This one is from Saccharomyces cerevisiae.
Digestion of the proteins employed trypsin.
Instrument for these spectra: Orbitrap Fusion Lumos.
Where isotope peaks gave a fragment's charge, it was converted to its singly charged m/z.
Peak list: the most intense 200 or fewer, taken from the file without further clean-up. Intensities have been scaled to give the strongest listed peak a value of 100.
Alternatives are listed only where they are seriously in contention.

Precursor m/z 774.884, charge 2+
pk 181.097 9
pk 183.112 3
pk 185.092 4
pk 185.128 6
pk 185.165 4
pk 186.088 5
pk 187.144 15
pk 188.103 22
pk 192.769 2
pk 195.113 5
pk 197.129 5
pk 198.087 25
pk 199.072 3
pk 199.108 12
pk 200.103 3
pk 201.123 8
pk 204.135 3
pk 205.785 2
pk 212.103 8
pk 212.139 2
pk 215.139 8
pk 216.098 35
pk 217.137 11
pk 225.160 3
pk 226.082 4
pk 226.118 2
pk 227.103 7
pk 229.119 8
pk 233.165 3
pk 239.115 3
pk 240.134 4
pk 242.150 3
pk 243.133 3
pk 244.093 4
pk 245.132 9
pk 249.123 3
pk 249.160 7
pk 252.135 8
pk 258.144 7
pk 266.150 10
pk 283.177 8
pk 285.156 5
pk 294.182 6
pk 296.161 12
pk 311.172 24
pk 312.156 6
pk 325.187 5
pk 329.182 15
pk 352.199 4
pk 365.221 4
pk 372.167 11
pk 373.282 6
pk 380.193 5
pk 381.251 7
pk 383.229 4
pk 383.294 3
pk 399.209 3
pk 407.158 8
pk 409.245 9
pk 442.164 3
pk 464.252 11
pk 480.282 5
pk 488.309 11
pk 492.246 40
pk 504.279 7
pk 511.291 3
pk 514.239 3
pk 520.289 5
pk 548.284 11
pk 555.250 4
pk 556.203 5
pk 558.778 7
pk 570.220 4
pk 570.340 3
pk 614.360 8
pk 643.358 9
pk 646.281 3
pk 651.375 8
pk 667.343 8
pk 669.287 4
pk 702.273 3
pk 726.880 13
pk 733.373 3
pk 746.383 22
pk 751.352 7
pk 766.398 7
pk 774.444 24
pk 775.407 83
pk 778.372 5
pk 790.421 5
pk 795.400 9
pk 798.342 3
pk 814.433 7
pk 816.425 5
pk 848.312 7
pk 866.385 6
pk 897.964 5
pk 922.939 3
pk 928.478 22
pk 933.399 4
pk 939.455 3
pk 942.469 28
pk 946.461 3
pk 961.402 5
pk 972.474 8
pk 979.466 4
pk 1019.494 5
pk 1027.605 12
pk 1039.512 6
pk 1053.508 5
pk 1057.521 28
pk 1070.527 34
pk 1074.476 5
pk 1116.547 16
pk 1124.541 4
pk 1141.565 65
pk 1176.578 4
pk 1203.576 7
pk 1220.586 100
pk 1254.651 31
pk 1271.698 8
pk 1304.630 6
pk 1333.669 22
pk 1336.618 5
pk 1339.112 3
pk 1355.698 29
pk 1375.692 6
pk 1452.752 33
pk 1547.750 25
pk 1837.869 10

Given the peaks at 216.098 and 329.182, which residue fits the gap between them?
Peak-to-peak difference 113.084; matches leucine or isoleucine (L/I), residue mass 113.084.

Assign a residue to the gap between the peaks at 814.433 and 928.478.
The gap comes to 114.045. The residue that fits is asparagine (N), residue mass 114.043.

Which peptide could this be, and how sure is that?
1. NTIYENYYDLIK (0.99)

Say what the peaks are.
1220.59	y9
492.25	b4
216.10	b2
1057.52	y8
198.09	b2-H2O
311.17	b3-H2O
188.10	a2
1333.67	y10
928.48	y7
329.18	b3
488.31	y4
464.25	a4
407.16	internal-YEN
651.38	y5
667.34	y10++
814.43	y6
373.28	y3
1039.51	y8-H2O
312.16	b3-NH3
556.20	internal-NYYD
570.22	internal-YENY
555.25	internal-YYDL
199.07	b2-NH3
442.16	internal-YYD
399.21	y6-NH3++